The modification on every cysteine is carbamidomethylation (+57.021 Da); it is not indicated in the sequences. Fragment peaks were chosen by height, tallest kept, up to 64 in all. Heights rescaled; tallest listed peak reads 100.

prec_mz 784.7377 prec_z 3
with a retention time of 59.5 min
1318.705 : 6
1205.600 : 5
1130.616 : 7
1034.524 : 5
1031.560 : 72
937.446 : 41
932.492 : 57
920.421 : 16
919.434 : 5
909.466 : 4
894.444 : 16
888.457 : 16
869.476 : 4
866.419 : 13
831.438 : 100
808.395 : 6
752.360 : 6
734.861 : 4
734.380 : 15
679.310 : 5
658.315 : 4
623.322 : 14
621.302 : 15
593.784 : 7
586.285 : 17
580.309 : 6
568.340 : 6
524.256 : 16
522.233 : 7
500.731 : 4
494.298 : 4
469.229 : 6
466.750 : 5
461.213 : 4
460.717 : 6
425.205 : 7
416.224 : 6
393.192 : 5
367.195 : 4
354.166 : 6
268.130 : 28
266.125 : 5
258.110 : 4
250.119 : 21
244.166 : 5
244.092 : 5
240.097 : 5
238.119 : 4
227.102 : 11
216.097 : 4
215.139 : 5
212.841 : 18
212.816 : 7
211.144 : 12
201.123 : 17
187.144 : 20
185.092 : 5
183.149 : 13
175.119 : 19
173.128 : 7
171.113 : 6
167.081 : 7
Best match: SK(+43.01)HQVENAPSTVVTPLVEMSR
P(correct): 0.85
Runners-up: nothing close
Precursor error: +0.4 ppm
Explained intensity: 66%
Bonds covered: 15 of 20
Neutral mass: 2351.191 Da
Assignments: 167.081 -> int PS-H2O | 173.128 -> int TV-CO | 175.119 -> y1 | 183.149 -> int PL-CO | 185.092 -> int PS | 201.123 -> int TV | 211.144 -> int PL | 216.097 -> int EN-CO | 244.092 -> int EN | 266.125 -> int HQ | 393.192 -> y3 | 416.224 -> y7²⁺ | 460.717 -> b8-NH3²⁺ | 466.750 -> y8²⁺ | 469.229 -> b8²⁺ | 522.233 -> y4 | 524.256 -> b4 | 621.302 -> y5 | 623.322 -> b5 | 734.380 -> y6 | 752.360 -> b6 | 831.438 -> y7 | 866.419 -> b7 | 919.434 -> b8-H2O | 920.421 -> b8-NH3 | 932.492 -> y8 | 937.446 -> b8 | 1031.560 -> y9 | 1130.616 -> y10 | 1318.705 -> y12

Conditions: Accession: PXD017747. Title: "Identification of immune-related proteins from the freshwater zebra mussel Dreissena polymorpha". The analysed material came from Dreissena polymorpha. Digestion was done with trypsin. Run on Q Exactive HF.